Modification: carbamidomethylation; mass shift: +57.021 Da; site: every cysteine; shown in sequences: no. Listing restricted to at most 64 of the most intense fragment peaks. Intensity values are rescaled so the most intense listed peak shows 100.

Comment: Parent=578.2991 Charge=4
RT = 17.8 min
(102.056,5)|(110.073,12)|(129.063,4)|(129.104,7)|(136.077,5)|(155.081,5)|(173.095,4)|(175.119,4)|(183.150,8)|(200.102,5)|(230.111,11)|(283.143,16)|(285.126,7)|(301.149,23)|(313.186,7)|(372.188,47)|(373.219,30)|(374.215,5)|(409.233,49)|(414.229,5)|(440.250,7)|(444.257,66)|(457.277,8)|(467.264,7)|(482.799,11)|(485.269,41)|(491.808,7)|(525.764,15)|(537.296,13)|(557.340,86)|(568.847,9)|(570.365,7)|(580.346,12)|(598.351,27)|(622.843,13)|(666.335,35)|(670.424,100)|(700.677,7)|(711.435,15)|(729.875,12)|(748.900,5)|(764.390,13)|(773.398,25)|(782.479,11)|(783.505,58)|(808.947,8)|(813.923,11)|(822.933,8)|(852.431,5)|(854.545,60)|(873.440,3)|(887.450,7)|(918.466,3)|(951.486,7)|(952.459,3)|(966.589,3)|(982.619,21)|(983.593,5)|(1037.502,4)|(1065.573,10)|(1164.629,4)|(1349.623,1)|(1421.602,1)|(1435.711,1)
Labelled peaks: 102.06: imm E, 110.07: imm H, 175.12: y1, 183.15: a2, 409.23: y3, 525.76: y18++++, 537.30: y4, 666.34: y5, 700.68: y18+++, 729.88: b13++, 764.39: b14-H2O++, 773.40: b14++, 813.92: b15-H2O++, 822.93: b15++, 852.43: y7, 887.45: b16++, 951.49: b17++, 1037.50: y9, 1065.57: b9
Leading candidate: PLHFDTLQLHAGQSVEQPHR - highly likely
Monoisotopic mass: 2309.1665 Da | Mass error: +0.3 ppm | Cleavages seen: 9 of 19 | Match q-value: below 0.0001 | Measured neutral mass: 2309.167 Da | Residues whose order the peaks leave open: P1-L2, H3-L9, H10-A11, G12-Q13, P18-H19
Probably mixed in: ATQALILAPTR [z=2] - 301.15: b3, 372.19: b4, 373.22: y3, 444.26: y4, 485.27: b5, 557.34: y5, 670.42: y6, 782.48: b8, 783.51: y7, 854.55: y8

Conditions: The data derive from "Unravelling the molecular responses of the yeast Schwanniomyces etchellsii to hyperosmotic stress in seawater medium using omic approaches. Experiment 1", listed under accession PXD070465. Sample conditions: organism: Schwanniomyces etchellsii; strain: CECT 11406; material: yeast cells. Cleavage enzyme: trypsin. Recorded on TripleTOF 6600+.